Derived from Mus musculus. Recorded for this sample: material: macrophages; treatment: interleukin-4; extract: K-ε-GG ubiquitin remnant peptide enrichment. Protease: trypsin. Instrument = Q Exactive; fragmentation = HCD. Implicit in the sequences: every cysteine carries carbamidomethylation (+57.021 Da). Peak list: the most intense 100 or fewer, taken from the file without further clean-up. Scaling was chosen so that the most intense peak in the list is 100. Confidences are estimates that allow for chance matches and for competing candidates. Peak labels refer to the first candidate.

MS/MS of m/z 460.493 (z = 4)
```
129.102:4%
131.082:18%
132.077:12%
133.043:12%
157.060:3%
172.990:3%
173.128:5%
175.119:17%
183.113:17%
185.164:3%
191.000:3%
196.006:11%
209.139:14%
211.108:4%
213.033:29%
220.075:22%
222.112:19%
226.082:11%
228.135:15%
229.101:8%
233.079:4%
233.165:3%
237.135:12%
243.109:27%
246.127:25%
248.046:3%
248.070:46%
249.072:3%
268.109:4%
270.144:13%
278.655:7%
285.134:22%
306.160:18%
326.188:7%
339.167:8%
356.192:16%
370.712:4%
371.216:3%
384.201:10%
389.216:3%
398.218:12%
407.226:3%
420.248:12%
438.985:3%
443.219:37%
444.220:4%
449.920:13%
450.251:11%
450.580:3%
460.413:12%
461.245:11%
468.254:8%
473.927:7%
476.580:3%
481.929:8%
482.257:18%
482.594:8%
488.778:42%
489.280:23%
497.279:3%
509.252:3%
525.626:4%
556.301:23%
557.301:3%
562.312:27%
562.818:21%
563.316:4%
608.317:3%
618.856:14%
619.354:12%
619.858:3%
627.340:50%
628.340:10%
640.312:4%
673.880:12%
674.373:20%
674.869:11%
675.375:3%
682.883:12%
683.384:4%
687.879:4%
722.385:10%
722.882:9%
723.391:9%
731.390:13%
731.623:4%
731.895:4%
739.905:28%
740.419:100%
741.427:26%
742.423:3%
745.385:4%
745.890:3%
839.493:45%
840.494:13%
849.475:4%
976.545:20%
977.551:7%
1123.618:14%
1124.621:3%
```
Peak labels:
175.119	y1 +R
306.160	y2 +M
443.219	y3 +H
222.112	y3++
556.301	y4 +L
278.655	y4++
627.340	y5 +A
740.419	y6 +L
370.712	y6++
839.493	y7 +V
420.248	y7++
976.545	y8 +H
488.778	y8++
326.188	y8+++
1123.618	y9 +F
562.312	y9++
618.856	y10++ +L
682.883	y11++ +Q
739.905	y12++ +N
248.070	b2 +SC
270.144	y4-NH3++
674.373	y11-NH3++
731.390	y12-NH3++
220.075	a2
209.139	HV-CO internal
228.135	LN internal
237.135	HV internal
243.109	NQ internal
285.134	FH internal
356.192	LNQ internal
384.201	FHV internal
389.216	QLF internal
398.218	LFH internal
133.043	immonium C(cam)
249.072	b2 isotope
371.216	y6++ isotope
444.220	y3 isotope
489.280	y8++ isotope
557.301	y4 isotope
562.818	y9++ isotope
563.316	y9++ 2nd isotope
619.354	y10++ isotope
619.858	y10++ 2nd isotope
628.340	y5 isotope
674.869	y11-NH3++ isotope
675.375	y11-NH3++ 2nd isotope
683.384	y11++ isotope
731.895	y12-NH3++ isotope
741.427	y6 isotope
840.494	y7 isotope
977.551	y8 isotope
1124.621	y9 isotope
Peptide: SCLNQLFHVLALHMR
Certainty: 99%
Calculated monoisotopic mass: 1837.9444 Da; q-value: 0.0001; Protein match: E3 ubiquitin-protein ligase UBR3 (Ubr3, Q5U430); Organism: Mus musculus; Neutral mass: 1837.943 Da; Order taken from the database: S1-C2